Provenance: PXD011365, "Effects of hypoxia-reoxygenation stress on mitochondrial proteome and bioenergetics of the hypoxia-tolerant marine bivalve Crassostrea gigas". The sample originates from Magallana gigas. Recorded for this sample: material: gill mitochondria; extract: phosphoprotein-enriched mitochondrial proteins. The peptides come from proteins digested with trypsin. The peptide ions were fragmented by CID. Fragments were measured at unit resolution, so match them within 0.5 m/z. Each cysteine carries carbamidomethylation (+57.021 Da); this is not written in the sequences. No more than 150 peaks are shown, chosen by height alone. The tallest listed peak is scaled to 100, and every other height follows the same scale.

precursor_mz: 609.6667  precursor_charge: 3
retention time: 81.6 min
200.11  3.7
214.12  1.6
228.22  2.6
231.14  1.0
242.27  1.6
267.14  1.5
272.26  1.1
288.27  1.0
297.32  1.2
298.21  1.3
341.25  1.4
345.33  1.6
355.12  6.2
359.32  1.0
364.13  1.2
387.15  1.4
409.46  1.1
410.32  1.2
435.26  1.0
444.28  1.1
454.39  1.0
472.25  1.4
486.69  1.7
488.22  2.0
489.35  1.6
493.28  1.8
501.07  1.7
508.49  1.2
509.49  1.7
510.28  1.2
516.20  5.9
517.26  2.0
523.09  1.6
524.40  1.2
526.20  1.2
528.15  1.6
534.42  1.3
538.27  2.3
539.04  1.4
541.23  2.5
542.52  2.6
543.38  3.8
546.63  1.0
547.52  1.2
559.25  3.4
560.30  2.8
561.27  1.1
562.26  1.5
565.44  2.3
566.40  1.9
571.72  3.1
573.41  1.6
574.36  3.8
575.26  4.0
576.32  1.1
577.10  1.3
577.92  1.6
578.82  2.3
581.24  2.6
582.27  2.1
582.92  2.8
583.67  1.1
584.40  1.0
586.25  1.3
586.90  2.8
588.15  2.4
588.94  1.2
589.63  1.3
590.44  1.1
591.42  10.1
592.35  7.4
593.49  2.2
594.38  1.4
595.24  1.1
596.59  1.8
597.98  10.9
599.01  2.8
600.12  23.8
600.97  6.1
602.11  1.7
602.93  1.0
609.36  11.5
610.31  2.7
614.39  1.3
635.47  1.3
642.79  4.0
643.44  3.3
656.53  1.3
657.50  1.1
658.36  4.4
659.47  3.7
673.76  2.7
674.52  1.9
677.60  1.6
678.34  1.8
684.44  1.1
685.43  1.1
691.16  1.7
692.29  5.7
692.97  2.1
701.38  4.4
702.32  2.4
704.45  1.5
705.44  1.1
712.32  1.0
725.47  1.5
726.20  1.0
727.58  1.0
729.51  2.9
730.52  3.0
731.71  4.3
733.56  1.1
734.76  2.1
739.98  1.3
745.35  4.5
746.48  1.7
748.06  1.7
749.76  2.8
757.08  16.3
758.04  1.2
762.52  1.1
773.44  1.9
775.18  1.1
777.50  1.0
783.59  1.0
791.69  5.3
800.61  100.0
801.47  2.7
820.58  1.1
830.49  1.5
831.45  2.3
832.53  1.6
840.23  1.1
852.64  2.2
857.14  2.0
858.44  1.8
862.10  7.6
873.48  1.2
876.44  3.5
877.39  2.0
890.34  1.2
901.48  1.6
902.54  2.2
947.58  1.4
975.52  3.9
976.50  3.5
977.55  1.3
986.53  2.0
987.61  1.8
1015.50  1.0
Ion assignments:
mz,ion
757.08,y13^2
800.61,y14^2
228.22,b2
986.53,b9
200.11,a2
Peptide call: NLSEVSLNENLPEKLK, probability 99%
Modified residues: none
Formula: C79H135N21O28
Theoretical neutral mass: 1825.9785 Da
Share of listed intensity explained: 26%
Backbone bonds with an ion: 3 of 15
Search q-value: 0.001
Residues the ladder does not order: N1-L2, E4-E9, N10-K16